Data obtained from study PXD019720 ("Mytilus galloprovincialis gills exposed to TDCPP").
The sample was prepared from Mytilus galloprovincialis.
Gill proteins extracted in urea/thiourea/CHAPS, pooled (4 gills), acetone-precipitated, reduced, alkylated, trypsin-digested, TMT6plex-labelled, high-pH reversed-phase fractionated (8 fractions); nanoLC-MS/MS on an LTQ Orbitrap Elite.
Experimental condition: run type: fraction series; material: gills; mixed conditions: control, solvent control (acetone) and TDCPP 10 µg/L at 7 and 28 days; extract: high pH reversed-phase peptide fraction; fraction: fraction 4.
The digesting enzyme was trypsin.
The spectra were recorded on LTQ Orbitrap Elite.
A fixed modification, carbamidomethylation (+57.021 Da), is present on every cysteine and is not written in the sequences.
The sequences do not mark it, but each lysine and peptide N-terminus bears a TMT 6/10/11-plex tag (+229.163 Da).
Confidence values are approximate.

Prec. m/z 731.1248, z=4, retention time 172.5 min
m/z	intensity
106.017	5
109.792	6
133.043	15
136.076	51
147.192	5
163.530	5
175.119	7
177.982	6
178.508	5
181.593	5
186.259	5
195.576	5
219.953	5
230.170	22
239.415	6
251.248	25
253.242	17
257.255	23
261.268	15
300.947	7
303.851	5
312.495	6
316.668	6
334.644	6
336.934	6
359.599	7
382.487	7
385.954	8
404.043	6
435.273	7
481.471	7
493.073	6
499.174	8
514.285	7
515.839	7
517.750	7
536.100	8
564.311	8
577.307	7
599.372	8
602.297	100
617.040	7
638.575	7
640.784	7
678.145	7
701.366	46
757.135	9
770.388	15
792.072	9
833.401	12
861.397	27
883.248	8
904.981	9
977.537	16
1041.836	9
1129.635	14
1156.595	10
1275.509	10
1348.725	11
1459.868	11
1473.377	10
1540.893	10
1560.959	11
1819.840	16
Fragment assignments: {"b4+": 602.30, "imm Y": 136.08, "b5+": 701.37, "b6+": 861.40, "whole tag": 230.17, "y9+": 977.54, "imm C(cam)": 133.04, "a6+": 833.40, "y14-H2O++": 904.98, "y4+": 564.31, "y3+": 435.27, "y1+": 175.12}
Leading candidate: EAGDVCYADVYKDGTGVVEFLR
How sure: 0.90
PTMs: only the fixed ones
Monoisotopic mass: 2920.4683 Da
Precursor mass error: +0.6 ppm
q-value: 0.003
Observed mass: 2920.470 Da